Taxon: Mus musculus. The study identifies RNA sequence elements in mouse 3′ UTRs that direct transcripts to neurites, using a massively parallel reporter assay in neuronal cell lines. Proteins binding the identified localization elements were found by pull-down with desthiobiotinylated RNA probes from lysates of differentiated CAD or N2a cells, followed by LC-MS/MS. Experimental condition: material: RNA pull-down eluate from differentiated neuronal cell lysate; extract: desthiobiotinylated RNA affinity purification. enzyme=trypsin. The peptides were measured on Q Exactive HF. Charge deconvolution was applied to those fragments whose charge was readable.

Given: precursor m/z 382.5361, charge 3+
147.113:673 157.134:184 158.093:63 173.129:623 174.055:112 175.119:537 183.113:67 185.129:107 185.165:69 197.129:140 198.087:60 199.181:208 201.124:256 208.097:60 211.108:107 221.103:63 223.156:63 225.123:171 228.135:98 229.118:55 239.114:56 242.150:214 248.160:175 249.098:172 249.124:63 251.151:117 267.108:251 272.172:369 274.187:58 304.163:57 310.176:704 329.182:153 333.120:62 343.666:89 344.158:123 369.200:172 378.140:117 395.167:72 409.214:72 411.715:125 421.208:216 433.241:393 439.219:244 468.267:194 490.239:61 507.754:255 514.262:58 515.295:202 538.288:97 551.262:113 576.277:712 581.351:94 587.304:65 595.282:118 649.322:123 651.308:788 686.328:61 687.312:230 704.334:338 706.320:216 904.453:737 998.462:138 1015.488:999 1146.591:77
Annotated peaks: 1015.488 [y8-NH3] | 904.453 [y7] | 576.277 [y4] | 310.176 [y2] | 147.113 [y1] | 173.129 [int(SL-CO)] | 704.334 [y5] | 201.124 [int(SL)] | 507.754 [y8-H2O^2] | 267.108 [int(HE)] | 439.219 [y3] | 687.312 [y5-NH3] | 421.208 [y3-H2O] | 242.150 [b2] | 249.098 [int(HE-H2O)] | 225.123 [b2-NH3] | 329.182 [b3] | 344.158 [y5-NH3^2] | 211.108 [y3-H2O^2] | 343.666 [y5-H2O^2] | 395.167 [int(QHE)] | 409.214 [y6^2] | 183.113 [int(SL-H2O)] | 686.328 [y5-H2O] | 239.114 [int(HE-CO)]
Best match: LQSLQHEYK
Confidence: very high, 99%
Modifications: none; Error: -1.0 ppm; Source protein: Coiled-coil and C2 domain-containing protein 1A (Cc2d1a, Q8K1A6); Protein positions: 253-261; Precursor neutral mass: 1144.586 Da